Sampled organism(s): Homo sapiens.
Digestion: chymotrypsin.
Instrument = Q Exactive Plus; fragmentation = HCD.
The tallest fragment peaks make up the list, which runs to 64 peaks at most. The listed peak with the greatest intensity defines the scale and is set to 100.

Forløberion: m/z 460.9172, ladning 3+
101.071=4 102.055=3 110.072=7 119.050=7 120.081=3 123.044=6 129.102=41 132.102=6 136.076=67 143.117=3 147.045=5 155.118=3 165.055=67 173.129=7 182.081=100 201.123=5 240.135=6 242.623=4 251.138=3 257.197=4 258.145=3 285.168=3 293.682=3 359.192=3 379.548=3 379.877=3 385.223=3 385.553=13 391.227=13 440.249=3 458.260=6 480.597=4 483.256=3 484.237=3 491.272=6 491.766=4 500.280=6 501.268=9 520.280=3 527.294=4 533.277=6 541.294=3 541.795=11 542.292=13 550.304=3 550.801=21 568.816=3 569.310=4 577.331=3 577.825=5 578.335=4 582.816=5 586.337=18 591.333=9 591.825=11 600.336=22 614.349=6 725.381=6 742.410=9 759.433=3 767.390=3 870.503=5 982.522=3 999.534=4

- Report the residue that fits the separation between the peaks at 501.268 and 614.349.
  Gap of 113.081 observed, consistent with residue mass 113.084 for leucine or isoleucine (L/I).

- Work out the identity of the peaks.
  182.081 [y1 +Y], 767.390 [y6], 257.197 [b2 +KK], 129.102 [b2(2+)], 501.268 [b4 +ED], 251.138 [b4(2+)], 614.349 [b5 +I], 742.410 [b6 +Q], 870.503 [b7 +K], 500.280 [b8(2+) +E], 550.801 [b9(2+) +T], 600.336 [b10(2+) +V], 483.256 [b4-18], 484.237 [b4-17], 242.623 [b4-17(2+)], 725.381 [b6-17], 982.522 [b8-17], 491.272 [b8-18(2+)], 491.766 [b8-17(2+)], 541.795 [b9-18(2+)], 542.292 [b9-17(2+)], 591.333 [b10-18(2+)], 591.825 [b10-17(2+)], 173.129 [int TV-28], 201.123 [int TV], 240.135 [int KE-18], 258.145 [int KE], 359.192 [int KET], 458.260 [int KETV], 101.071 [Imm-Q], 102.055 [Imm-E], 136.076 [Imm-Y]

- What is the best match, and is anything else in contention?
  KKEDIQKETVY (high, 99%)